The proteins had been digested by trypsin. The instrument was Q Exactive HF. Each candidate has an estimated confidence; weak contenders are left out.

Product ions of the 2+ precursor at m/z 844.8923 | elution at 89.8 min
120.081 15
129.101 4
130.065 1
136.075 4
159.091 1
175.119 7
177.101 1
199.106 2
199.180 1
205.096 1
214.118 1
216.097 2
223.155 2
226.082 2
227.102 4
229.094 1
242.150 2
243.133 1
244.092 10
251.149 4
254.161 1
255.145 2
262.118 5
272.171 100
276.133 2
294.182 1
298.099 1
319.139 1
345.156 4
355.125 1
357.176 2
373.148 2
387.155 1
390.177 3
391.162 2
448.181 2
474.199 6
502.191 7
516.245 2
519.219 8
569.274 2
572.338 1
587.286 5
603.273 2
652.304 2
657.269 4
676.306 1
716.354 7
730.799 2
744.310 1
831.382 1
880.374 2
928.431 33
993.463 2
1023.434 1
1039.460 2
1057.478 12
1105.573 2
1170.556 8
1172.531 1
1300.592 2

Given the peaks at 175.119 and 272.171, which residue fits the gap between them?
Peak-to-peak difference 97.052; matches proline (P), residue mass 97.053.

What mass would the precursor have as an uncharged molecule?
1687.770 Da. Working: subtract the proton mass 1.00728 from the m/z, then multiply by 2.

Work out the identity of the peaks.
120.081 (immonium F) | 175.119 (y1) | 177.101 (internal-GF-CO) | 199.106 (internal-EP-CO) | 205.096 (internal-GF) | 216.097 (internal-NE-CO) | 226.082 (internal-NE-H2O) | 227.102 (internal-EP) | 243.133 (internal-EI) | 244.092 (internal-NE) | 254.161 (y2-H2O) | 255.145 (y2-NH3) | 262.118 (internal-FN) | 272.171 (y2) | 276.133 (b3) | 319.139 (internal-GFN) | 357.176 (internal-NEI) | 373.148 (b4-NH3) | 390.177 (b4) | 391.162 (internal-FNE) | 448.181 (internal-GFNE) | 502.191 (b5-NH3) | 516.245 (y4) | 519.219 (b5) | 603.273 (y5) | 657.269 (internal-PDLSED) | 716.354 (y6) | 831.382 (y7) | 928.431 (y8) | 1039.460 (y9-H2O) | 1057.478 (y9) | 1170.556 (y10)

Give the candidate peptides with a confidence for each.
AGFNEIEPDLSEDPR
Chance of being right: 99%

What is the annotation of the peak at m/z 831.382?
m/z 831.382 represents y7, namely the last 7 residues (DLSEDPR), charge 1+.